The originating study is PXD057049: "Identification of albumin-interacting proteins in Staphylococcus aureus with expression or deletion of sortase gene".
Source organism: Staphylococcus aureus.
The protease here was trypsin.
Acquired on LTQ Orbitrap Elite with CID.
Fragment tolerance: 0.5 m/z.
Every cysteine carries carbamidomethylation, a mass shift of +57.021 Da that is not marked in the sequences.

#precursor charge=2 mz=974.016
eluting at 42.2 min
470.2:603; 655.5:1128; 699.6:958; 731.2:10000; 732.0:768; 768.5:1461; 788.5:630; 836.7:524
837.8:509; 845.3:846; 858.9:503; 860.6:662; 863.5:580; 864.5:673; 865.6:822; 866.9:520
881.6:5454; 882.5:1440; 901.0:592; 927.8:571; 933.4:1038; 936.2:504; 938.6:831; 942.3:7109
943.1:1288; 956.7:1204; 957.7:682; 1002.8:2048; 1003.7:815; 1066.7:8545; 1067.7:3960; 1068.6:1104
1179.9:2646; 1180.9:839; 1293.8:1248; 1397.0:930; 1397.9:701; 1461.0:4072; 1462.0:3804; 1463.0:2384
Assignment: SGNIDPALIPFIM(+15.99)EKTGK (0.65); or SGNLDPALIPFIM(+15.99)EKTGK (0.25)
Mass alone cannot separate the I and L versions.
Assignments for the first candidate: b5-NH3 = 470.2, b7 = 655.5, y13 2+ = 731.2, b8 = 768.5, y14 2+ = 788.5, y15 2+ = 845.3, b9-H2O = 863.5, b9-NH3 = 864.5, b9 = 881.6, b9 iso1 = 882.5, b17 2+ = 901.0, y9 = 1066.7, y9 iso1 = 1067.7, y10 = 1179.9, y10 iso1 = 1180.9, y13 = 1461.0, y13 iso1 = 1462.0